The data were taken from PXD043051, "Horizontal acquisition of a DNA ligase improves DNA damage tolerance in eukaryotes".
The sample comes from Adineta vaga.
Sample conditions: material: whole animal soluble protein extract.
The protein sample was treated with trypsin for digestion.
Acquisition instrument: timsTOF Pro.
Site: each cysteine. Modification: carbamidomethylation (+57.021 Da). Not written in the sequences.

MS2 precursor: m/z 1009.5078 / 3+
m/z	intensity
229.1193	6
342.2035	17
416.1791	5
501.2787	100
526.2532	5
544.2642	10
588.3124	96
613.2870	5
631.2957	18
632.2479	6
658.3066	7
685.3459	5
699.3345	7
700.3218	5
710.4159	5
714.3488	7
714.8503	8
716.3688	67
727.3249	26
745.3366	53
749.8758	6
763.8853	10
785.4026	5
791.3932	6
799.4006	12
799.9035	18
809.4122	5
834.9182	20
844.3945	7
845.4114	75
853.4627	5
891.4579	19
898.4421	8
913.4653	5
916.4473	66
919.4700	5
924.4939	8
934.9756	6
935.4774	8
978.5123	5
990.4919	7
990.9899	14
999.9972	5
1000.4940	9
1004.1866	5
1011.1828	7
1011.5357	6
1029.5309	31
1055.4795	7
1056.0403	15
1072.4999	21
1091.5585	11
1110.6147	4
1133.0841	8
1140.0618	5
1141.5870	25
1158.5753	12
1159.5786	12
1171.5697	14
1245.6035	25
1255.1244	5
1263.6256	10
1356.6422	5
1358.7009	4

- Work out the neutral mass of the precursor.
  Taking the proton mass 1.00728 off the m/z and then multiplying by 3 gives 3025.502 Da.

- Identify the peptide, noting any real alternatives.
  {"DLISDSNPMVVANAVAALSEIAEQSPQTR": "99%"}

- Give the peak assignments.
  501.2787 y(4), 588.3124 y(5), 845.4114 y(7), 716.3688 y(6), 916.4473 y(8), 745.3366 b(7), 1029.5309 y(9), 727.3249 b(7)-H2O, 1141.5870 y(22)(2+), 1245.6035 y(11), 1072.4999 b(10), 631.2957 b(6), 342.2035 b(3), 1171.5697 b(11), 1159.5786 y(10) iso1, 1158.5753 y(10), 544.2642 b(5), 1133.0841 y(22)-NH3(2+), 898.4421 y(8)-H2O, 699.3345 y(6)-NH3, 1055.4795 b(10)-NH3, 1011.5357 y(9)-H2O, 229.1193 b(2), 919.4700 y(18)-H2O(2+), 1356.6422 b(13), 416.1791 int(AEQS), 526.2532 b(5)-H2O, 613.2870 b(6)-H2O, 1358.7009 y(12)

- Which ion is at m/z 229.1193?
  That's b(2) at m/z 229.1193, in other words the first 2 residues (DL), charge 1+.

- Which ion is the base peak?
  m/z 501.2787 corresponds to y(4), i.e. the last 4 residues (PQTR), charge 1+.